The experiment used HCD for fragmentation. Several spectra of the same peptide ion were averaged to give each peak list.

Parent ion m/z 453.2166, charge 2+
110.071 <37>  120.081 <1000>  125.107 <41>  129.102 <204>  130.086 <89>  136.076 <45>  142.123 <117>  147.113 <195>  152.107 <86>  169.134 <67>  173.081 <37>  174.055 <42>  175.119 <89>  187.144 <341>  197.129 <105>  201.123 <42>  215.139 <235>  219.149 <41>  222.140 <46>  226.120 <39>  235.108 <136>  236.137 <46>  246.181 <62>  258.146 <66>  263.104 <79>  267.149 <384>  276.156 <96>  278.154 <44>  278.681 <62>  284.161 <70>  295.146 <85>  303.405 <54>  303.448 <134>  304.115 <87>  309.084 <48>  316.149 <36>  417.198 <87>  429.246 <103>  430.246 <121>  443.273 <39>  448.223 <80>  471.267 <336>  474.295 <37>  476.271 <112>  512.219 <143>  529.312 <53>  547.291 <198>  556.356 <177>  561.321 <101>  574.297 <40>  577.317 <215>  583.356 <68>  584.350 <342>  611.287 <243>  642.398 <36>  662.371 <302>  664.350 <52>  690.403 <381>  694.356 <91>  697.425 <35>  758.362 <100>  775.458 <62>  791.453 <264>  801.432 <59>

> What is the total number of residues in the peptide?
Residue count: 7.

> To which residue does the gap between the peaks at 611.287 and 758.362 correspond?
The observed gap, 147.075, agrees with the residue mass of phenylalanine (F), 147.068.

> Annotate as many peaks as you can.
147.11 (y1), 278.15 (y2), 512.22 (y4), 611.29 (y5), 758.36 (y6), 295.15 (b2), 129.10 (y1-H2O), 130.09 (y1-NH3), 448.22 (y4-CH4SO), 547.29 (y5-CH4SO), 694.36 (y6-CH4SO), 267.15 (a2), 120.08 (imm(F))

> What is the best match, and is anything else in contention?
{"FFVSM[Oxidation]MK": "strong, 95%", "FFVSMM[Oxidation]K": "very weak, 5%"}

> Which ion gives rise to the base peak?
m/z 120.081 is identified as imm(F), representing the immonium ion of phenylalanine.

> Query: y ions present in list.
y1, y2, y4, y5 and y6.

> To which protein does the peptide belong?
Formate dehydrogenase-O major subunit (fdoG, P32176), residues 504 to 510.